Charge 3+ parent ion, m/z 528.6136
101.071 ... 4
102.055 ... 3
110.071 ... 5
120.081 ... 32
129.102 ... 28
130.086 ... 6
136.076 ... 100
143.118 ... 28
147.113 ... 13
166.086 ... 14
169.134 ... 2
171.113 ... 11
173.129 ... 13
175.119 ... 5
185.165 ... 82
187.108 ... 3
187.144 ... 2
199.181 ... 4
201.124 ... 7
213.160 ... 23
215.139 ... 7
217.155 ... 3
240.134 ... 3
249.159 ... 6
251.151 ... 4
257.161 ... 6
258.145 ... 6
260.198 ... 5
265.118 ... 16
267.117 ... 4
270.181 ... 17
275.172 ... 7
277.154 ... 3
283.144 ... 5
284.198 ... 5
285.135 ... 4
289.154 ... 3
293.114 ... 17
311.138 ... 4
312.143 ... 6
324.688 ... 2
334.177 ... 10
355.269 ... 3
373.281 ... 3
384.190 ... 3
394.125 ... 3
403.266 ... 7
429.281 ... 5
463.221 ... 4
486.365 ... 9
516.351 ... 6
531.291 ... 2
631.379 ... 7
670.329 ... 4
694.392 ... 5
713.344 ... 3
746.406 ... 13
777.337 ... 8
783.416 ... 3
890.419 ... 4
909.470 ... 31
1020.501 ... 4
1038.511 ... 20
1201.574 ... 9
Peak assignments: 147.11 is y(1)+ +K; 275.17 is y(2)+ +Q; 403.27 is y(3)+ +K; 516.35 is y(4)+ +L; 631.38 is y(5)+ +D; 746.41 is y(6)+ +D; 909.47 is y(7)+ +Y; 1038.51 is y(8)+ +E; 1201.57 is y(9)+ +Y; 213.16 is b(2)+ +VL; 270.18 is b(3)+ +G; 129.10 is y(1)-H2O+; 130.09 is y(1)-NH3+; 257.16 is y(2)-H2O+; 258.15 is y(2)-NH3+; 1020.50 is y(8)-H2O+; 185.17 is a(2)+; 143.12 is internal-LG-CO; 171.11 is internal-LG; 249.16 is internal-LY-CO; 265.12 is internal-YE-CO; 277.15 is internal-LY; 284.20 is internal-LGL; 293.11 is internal-YE; 334.18 is internal-GLY; 394.13 is internal-YDD; 463.22 is internal-GLYE; 101.07 is Q immonium; 102.06 is E immonium; 136.08 is Y immonium
Likeliest peptide: VLGLYEYDDLKQK (confidence 0.99)
PTMs: none
Calculated monoisotopic mass: 1582.8243 Da
Mass error: -3.3 ppm
Share of listed intensity explained: 72%
Bond coverage: 11 of 12
Source protein: Cytosol aminopeptidase (LAP3, P28838)
Position in protein: 156-168
Organism: Homo sapiens
Neutral mass: 1582.819 Da

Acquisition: Taxonomy: Homo sapiens. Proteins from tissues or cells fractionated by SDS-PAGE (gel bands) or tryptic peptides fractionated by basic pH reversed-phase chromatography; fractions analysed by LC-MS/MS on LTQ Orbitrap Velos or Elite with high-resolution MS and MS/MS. The sample: clinical group: histologically normal; time: adult; material: B cells; extract: basic reversed-phase peptide fractionation; method: basic reversed-phase fractionation, LTQ Orbitrap Velos; fraction: 09. The fragments were produced by HCD.